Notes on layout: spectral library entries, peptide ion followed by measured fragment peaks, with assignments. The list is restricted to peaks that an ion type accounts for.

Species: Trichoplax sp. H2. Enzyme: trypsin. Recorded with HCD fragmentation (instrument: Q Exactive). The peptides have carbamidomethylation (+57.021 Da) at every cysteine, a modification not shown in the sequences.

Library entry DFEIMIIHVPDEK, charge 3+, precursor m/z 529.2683
add_peak(110.071, 18) = imm H
add_peak(120.080, 45) = imm F
add_peak(129.102, 57) = y1-H2O
add_peak(130.085, 10) = y1-NH3
add_peak(147.112, 15) = y1
add_peak(169.133, 7) = int VP-CO
add_peak(197.127, 8) = int VP
add_peak(199.179, 31) = int II-CO
add_peak(213.086, 2) = int PD
add_peak(215.138, 19) = int EI-CO
add_peak(217.136, 12) = int IM-CO
add_peak(225.122, 3) = int EI-H2O
add_peak(227.174, 11) = int II
add_peak(235.106, 100) = a2
add_peak(237.132, 8) = int HV
add_peak(243.133, 12) = int EI
add_peak(245.090, 3) = b2-H2O
add_peak(245.130, 13) = int IM
add_peak(249.121, 3) = int FE-CO
add_peak(251.149, 6) = int IH
add_peak(258.143, 24) = y2-H2O
add_peak(263.100, 14) = b2
add_peak(276.154, 20) = y2
add_peak(277.115, 2) = int FE
add_peak(312.154, 1) = int VPD
add_peak(342.125, 2) = int PDE
add_peak(350.214, 3) = int IHV
add_peak(356.163, 4) = int EIM-H2O
add_peak(362.682, 2) = y6++
add_peak(364.233, 2) = int IIH
add_peak(374.173, 4) = int EIM
add_peak(392.144, 6) = b3
add_peak(449.211, 2) = int HVPD
add_peak(463.299, 2) = int IIHV
add_peak(470.223, 2) = y4-H2O
add_peak(475.763, 2) = y8++
add_peak(488.232, 26) = y4
add_peak(541.288, 7) = y9++
add_peak(587.301, 9) = y5
add_peak(597.829, 2) = y10++
add_peak(724.363, 7) = y6
add_peak(837.442, 7) = y7
add_peak(950.521, 2) = y8
add_peak(1081.566, 2) = y9
Certainty: confident, 99%

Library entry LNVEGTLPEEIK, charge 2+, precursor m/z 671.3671
add_peak(102.055, 1) = imm E
add_peak(129.102, 1) = y1-H2O
add_peak(130.086, 3) = y1-NH3
add_peak(147.112, 8) = y1
add_peak(186.123, 10) = int NV-CO
add_peak(200.139, 10) = a2
add_peak(201.123, 7) = int VE-CO
add_peak(211.108, 14) = b2-NH3
add_peak(214.118, 7) = int NV
add_peak(227.102, 1) = int PE
add_peak(228.134, 100) = b2
add_peak(229.118, 6) = int VE
add_peak(260.196, 5) = y2
add_peak(286.137, 1) = int VEG
add_peak(310.176, 2) = b3-NH3
add_peak(327.202, 12) = b3
add_peak(343.160, 2) = int NVE
add_peak(356.146, 9) = int PEE
add_peak(371.230, 1) = y3-H2O
add_peak(389.239, 4) = y3
add_peak(439.217, 1) = b4-NH3
add_peak(441.236, 1) = int TLPE
add_peak(469.229, 7) = int LPEE
add_peak(597.320, 1) = y5-H2O
add_peak(615.335, 33) = y5
add_peak(728.419, 5) = y6
add_peak(829.458, 5) = y7
add_peak(868.479, 3) = y8-H2O
add_peak(886.488, 36) = y8
add_peak(997.514, 7) = y9-H2O
add_peak(1015.531, 26) = y9
add_peak(1114.595, 12) = y10
Certainty: confident, 99%